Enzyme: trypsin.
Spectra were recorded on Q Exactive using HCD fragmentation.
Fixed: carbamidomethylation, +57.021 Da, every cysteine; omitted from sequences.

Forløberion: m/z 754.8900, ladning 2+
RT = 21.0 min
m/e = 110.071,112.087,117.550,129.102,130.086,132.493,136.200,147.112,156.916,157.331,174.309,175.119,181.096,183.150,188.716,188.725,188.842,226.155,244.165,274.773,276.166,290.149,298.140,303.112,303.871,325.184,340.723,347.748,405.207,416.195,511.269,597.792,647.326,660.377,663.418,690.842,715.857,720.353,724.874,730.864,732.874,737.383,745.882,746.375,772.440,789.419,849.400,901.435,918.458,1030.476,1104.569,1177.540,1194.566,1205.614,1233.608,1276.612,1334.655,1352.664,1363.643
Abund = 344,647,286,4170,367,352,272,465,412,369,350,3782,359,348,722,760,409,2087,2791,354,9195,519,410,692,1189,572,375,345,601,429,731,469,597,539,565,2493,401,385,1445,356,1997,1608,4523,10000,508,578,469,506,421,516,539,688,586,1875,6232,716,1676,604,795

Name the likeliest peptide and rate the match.
1) KSVFEEEVRETR: very strong

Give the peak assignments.
m/z 175.12: y1
m/z 276.17: y2
m/z 405.21: y3
m/z 660.38: y5
m/z 789.42: y6
m/z 918.46: y7
m/z 1194.57: y9
m/z 597.79: y9++
m/z 647.33: y10++
m/z 690.84: y11++
m/z 720.35: b6
m/z 849.40: b7
m/z 1104.57: b9
m/z 1233.61: b10
m/z 1334.66: b11
m/z 901.44: y7-NH3
m/z 1030.48: y8-NH3
m/z 1177.54: y9-NH3
m/z 1276.61: y10-NH3
m/z 1363.64: y11-NH3
m/z 416.20: b7-H2O++
m/z 1205.61: a10
m/z 745.88: precursor-H2O++
m/z 746.38: precursor-NH3++
m/z 112.09: imm. R-NH3

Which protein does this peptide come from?
Lamin-B2 (LMNB2, Q03252), residues 223 to 234.